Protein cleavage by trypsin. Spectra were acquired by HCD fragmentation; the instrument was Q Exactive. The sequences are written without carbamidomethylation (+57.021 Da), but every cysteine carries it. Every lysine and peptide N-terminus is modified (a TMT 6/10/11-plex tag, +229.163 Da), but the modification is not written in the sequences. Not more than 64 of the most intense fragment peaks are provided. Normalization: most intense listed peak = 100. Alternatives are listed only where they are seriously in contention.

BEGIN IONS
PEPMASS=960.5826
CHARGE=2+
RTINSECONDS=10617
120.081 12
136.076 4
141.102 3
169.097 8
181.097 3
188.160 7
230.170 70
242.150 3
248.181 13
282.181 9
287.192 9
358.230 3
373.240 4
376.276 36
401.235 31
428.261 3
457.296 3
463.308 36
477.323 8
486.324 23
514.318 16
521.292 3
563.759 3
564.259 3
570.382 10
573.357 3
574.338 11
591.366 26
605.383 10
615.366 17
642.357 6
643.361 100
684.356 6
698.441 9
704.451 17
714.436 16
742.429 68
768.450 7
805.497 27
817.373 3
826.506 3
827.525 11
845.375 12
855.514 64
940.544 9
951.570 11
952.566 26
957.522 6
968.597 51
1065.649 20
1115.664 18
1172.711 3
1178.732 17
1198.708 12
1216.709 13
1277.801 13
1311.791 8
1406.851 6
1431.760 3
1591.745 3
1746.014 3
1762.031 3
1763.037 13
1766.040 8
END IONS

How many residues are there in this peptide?
Its length is 13 residues.

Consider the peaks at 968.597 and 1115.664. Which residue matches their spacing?
That is a gap of 147.067, so it matches phenylalanine (F) (residue mass 147.068).

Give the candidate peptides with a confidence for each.
GNLEVLLFTIQSK (confidence 0.99)

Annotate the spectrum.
[(376.276, "y1"), (463.308, "y2"), (591.366, "y3"), (704.451, "y4"), (805.497, "y5"), (952.566, "y6"), (1065.649, "y7"), (1178.732, "y8"), (1277.801, "y9"), (1406.851, "y10"), (287.192, "b1"), (401.235, "b2"), (514.318, "b3"), (643.361, "b4"), (742.429, "b5"), (855.514, "b6"), (968.597, "b7"), (1115.664, "b8"), (1216.709, "b9"), (573.357, "y3-H2O"), (574.338, "y3-NH3"), (1198.708, "b9-H2O"), (1311.791, "b10-H2O"), (373.240, "a2"), (486.324, "a3"), (615.366, "a4"), (714.436, "a5"), (951.570, "p-H2O 2+"), (242.150, "IQ internal"), (120.081, "immonium F"), (230.170, "cleaved tag")]

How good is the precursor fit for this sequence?
A theoretical m/z of 960.5821 puts the error at +0.5 ppm.

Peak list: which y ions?
y1, y2, y3, y4, y5, y6, y7, y8, y9 and y10.

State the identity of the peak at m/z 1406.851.
Ion y10 is the peak at m/z 1406.851: the last 10 residues (EVLLFTIQSK), charge 1+.